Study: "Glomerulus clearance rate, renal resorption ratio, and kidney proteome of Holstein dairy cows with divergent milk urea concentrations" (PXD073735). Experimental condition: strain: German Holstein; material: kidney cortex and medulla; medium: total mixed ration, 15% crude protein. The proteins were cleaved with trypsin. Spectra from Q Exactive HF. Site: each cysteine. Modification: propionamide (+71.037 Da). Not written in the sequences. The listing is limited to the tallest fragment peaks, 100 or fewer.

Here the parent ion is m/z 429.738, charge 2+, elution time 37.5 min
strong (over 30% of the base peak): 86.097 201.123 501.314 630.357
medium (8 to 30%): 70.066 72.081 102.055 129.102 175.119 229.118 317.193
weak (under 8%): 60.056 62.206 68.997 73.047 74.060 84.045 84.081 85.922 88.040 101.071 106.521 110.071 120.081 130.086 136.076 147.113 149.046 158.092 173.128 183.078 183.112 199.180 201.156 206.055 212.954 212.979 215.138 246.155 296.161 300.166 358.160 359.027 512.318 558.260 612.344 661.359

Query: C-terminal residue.
Arginine, symbol R.

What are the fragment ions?
84.045 E-H2O immonium | 86.097 L/I immonium | 88.040 a1 | 102.055 E immonium | 158.092 y1-NH3 | 175.119 y1 | 201.123 a2 | 229.118 b2 | 246.155 y2 | 300.166 y3-NH3 | 317.193 y3 | 358.160 b3 | 501.314 y5 | 612.344 y6-H2O | 630.357 y6

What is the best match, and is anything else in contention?
DLEAIAAR (near certain, 98%)

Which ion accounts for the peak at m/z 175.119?
m/z 175.119 is y1: the last residue (R), charge 1+.

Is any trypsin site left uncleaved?
No missed cleavages.